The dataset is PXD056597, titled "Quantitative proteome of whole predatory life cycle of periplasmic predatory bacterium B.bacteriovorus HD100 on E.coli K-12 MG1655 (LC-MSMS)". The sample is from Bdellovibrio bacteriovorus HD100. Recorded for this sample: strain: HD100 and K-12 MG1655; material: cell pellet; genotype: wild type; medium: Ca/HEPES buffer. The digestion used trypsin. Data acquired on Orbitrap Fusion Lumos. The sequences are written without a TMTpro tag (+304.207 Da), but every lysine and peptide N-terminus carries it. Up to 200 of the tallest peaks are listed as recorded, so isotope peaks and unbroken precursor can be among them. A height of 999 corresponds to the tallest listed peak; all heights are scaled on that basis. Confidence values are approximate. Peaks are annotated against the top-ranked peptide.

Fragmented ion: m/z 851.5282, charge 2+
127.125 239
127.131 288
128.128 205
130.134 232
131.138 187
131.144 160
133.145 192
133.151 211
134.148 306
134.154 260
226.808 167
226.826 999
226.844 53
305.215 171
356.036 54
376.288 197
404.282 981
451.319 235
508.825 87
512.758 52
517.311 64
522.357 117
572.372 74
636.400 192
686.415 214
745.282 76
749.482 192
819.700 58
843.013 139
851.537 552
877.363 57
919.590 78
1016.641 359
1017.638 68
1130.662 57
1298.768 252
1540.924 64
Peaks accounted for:
m/z 451.319: y1
m/z 522.357: y2
m/z 636.400: y3
m/z 749.482: y4
m/z 919.590: y6
m/z 1016.641: y7
m/z 508.825: y7(2+)
m/z 1298.768: y10
m/z 404.282: b1
m/z 572.372: b3
m/z 686.415: b4
m/z 376.288: a1
m/z 843.013: prec-NH3(2+)
m/z 305.215: whole tag
m/z 127.125: tag reporter
m/z 127.131: tag reporter
m/z 128.128: tag reporter
m/z 130.134: tag reporter
m/z 131.138: tag reporter
m/z 131.144: tag reporter
m/z 133.145: tag reporter
m/z 133.151: tag reporter
m/z 134.148: tag reporter
m/z 134.154: tag reporter
m/z 1017.638: y7 isotope
Possible identities:
1. VPANPGILNAK, firm
Mods: only the fixed ones
Matched intensity: 71%
Backbone bonds with an ion: 8 of 10
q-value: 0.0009
Measured neutral mass: 1701.042 Da
Stretches of unproven order: P2-A3, G6-I7